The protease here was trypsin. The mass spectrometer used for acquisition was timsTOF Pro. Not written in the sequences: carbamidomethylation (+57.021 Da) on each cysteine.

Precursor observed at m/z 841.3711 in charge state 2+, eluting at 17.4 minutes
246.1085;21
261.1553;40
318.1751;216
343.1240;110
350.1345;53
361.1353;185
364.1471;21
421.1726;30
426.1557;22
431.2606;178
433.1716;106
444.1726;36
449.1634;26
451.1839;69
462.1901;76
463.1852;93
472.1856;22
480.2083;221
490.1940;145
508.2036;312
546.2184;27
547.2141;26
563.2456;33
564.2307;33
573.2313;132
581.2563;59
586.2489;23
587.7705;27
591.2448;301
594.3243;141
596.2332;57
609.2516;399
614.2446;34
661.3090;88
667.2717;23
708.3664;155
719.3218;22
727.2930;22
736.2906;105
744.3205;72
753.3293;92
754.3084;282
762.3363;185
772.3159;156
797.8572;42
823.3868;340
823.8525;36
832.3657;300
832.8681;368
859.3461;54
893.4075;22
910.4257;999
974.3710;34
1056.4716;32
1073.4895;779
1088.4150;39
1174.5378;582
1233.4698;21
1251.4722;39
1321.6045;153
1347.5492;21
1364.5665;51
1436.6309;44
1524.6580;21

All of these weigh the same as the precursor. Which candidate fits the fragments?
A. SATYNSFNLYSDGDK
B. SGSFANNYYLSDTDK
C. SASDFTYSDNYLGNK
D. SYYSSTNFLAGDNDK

C - SASDFTYSDNYLGNK. b and y ions with a match: 2 for A, 2 for B, 25 for C and 1 for D.

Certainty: very high, 99%
Interpreted peaks: 246.11: b3 | 261.16: y2 | 318.18: y3 | 343.12: b4-H2O | 350.13: int. SDF | 361.14: b4 | 364.15: int. DFT | 421.17: int. ASDF | 431.26: y4 | 451.18: int. SDFT | 480.21: a5 | 490.19: b5-H2O | 508.20: b5 | 581.26: a6 | 587.77: y10++ | 591.24: b6-H2O | 594.32: y5 | 609.25: b6 | 661.31: y11++ | 708.37: y6 | 744.32: a7 | 753.33: y13-H2O++ | 754.31: b7-H2O | 762.34: y13++ | 772.32: b7 | 797.86: y14++ | 823.39: y7 | 832.37: prec-H2O++ | 832.87: prec-H2O++ isotope | 859.35: b8 | 893.41: y8-NH3 | 910.43: y8 | 974.37: b9 | 1056.47: y9-NH3 | 1073.49: y9 | 1088.42: b10 | 1174.54: y10 | 1233.47: b11-H2O | 1251.47: b11 | 1321.60: y11 | 1364.57: b12 | 1436.63: y12